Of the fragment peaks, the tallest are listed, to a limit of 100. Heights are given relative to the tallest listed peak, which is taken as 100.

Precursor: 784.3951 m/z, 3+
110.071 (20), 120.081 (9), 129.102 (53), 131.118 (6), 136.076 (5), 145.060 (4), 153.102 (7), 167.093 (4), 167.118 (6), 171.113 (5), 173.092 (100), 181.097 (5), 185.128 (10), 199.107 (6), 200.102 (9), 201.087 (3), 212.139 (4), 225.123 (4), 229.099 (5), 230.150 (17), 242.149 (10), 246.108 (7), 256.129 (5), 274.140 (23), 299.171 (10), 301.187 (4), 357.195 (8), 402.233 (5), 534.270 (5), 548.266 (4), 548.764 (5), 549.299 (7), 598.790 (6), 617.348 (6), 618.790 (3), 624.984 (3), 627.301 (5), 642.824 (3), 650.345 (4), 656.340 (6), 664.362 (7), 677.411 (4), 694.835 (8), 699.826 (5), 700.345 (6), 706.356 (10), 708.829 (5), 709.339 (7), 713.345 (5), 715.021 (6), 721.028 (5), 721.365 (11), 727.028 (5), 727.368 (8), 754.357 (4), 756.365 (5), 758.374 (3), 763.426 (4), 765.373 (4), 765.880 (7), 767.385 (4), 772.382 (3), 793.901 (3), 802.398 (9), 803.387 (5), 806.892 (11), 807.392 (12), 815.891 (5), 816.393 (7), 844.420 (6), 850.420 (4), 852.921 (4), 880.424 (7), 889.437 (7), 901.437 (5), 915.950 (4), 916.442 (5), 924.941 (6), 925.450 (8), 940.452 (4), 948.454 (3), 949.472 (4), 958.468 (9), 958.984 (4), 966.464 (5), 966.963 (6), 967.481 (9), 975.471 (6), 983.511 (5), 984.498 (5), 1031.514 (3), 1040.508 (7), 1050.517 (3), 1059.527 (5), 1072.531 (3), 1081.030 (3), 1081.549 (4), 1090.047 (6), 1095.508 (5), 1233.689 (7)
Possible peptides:
1. SGTPMKEAVGHTGYLTFATKTPG, probability 0.99
PTMs: none; Formula: C104H163N27O33S; Calculated mass: 2350.1627 Da; Bond coverage: 15 of 22; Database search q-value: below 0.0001; From protein: tRNA (adenine(58)-N(1))-methyltransferase catalytic subunit TRMT61A (TRMT61A, Q96FX7); Location: 267-289; Protein's organism: Homo sapiens; Measured neutral mass: 2350.163 Da; Order taken from the database: S1-G2, P4-V9, P22-G23
Labelled peaks: 173.092 (y2), 274.140 (y3), 402.233 (y4), 145.060 (b2), 246.108 (b3), 901.437 (b9), 958.468 (b10), 548.266 (b11²⁺), 598.790 (b12²⁺), 627.301 (b13²⁺), 708.829 (b14²⁺), 765.373 (b15²⁺), 815.891 (b16²⁺), 889.437 (b17²⁺), 924.941 (b18²⁺), 975.471 (b19²⁺), 1090.047 (b21²⁺), 256.129 (y3-H2O), 1081.549 (y10-NH3), 802.398 (y16-NH3²⁺), 940.452 (b10-H2O), 618.790 (b13-NH3²⁺), 699.826 (b14-H2O²⁺), 756.365 (b15-H2O²⁺), 806.892 (b16-H2O²⁺), 807.392 (b16-NH3²⁺), 880.424 (b17-H2O²⁺), 915.950 (b18-H2O²⁺), 916.442 (b18-NH3²⁺), 966.464 (b19-H2O²⁺), 966.963 (b19-NH3²⁺), 1081.030 (b21-H2O²⁺), 171.113 (int(AV)), 181.097 (int(TP-H2O)), 199.107 (int(TP)), 201.087 (int(EA)), 212.139 (int(TK-H2O)), 229.099 (int(PM)), 230.150 (int(TK)), 301.187 (int(ATK)), 357.195 (int(PMK)), 656.340 (int(PMKEAV)), 110.071 (imm H), 120.081 (imm F), 136.076 (imm Y), 548.764 (b11²⁺ M+1), 765.880 (b15²⁺ M+1), 816.393 (b16²⁺ M+1), 925.450 (b18²⁺ M+1)

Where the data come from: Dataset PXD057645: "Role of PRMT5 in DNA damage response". The specimen is from Homo sapiens. Conditions of this sample: treatment: untreated. The protease here was trypsin. The instrument was Orbitrap Exploris 240, and the fragmentation method was HCD.